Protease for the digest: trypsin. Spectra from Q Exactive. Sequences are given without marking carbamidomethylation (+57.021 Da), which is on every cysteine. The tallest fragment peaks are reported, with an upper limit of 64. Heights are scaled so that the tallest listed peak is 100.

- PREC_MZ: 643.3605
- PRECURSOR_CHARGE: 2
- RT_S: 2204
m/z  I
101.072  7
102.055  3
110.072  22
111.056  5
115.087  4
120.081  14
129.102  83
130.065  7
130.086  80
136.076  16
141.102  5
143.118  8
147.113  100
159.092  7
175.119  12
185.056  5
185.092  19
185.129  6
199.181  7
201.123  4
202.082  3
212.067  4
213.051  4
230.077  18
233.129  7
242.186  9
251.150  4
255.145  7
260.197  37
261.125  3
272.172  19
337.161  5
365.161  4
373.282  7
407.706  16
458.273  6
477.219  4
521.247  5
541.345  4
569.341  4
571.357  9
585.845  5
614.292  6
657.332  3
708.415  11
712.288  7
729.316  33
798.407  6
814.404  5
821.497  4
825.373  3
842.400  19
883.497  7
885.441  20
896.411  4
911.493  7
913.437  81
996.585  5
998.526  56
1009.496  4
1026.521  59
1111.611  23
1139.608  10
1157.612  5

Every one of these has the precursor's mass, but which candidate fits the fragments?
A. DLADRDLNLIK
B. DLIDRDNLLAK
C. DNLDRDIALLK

Choice C, DNLDRDIALLK. Totals of matched b and y ions: 7 for A, 4 for B and 12 for C.

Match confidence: 99%
Peak annotations: 147.113 [y1], 260.197 [y2], 373.282 [y3], 585.845 [y10^2], 230.077 [b2], 614.292 [b5], 729.316 [b6], 365.161 [b6^2], 842.400 [b7], 913.437 [b8], 1026.521 [b9], 1139.608 [b10], 129.102 [y1-18], 130.086 [y1-17], 242.186 [y2-18], 212.067 [b2-18], 213.051 [b2-17], 712.288 [b6-17], 825.373 [b7-17], 896.411 [b8-17], 1009.496 [b9-17], 202.082 [a2], 814.404 [a7], 885.441 [a8], 998.526 [a9], 1111.611 [a10], 185.129 [internal IA]